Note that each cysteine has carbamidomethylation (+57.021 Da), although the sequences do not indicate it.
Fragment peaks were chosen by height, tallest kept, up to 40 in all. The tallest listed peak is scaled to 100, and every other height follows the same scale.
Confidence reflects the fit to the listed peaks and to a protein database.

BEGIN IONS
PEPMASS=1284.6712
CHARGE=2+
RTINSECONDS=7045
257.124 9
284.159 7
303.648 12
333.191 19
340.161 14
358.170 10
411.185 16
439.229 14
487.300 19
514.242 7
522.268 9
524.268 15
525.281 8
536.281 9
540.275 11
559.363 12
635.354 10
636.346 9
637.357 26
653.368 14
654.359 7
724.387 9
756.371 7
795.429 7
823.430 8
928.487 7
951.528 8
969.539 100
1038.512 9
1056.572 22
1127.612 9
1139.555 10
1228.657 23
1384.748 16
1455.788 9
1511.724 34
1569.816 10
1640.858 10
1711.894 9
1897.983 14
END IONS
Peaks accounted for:
* 969.54 = y8
* 637.36 = internal-PPTDLI
* 1228.66 = y11
* 1056.57 = y9
* 333.19 = y2
* 411.19 = internal-PPTD
* 1384.75 = y13
* 524.27 = internal-PPTDL
* 439.23 = b5-H2O
* 340.16 = b4-H2O
* 1897.98 = y18
* 653.37 = b7-H2O
* 559.36 = y4
* 540.28 = b6-H2O
* 1640.86 = y16
* 1569.82 = y15
* 358.17 = b4
* 1711.89 = y17
* 1455.79 = y14
* 257.12 = b3
* 1127.61 = y10
* 951.53 = y8-H2O
* 928.49 = b9
ID: AGQTVTIWAANAGVTASPPTDLIWK (prob. 99%)
PTMs: none
Elemental formula: C117H182N30O35
Precursor error: -4.1 ppm
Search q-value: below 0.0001
Source protein: Lamin-B1 (LMNB1, P20700)
Precursor neutral mass: 2567.328 Da

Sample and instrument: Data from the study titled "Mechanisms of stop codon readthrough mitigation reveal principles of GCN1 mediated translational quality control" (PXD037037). Organisms in this study: Caenorhabditis elegans and Homo sapiens. Protein cleavage by trypsin. Fragment spectra were generated by HCD and measured on Q Exactive HF.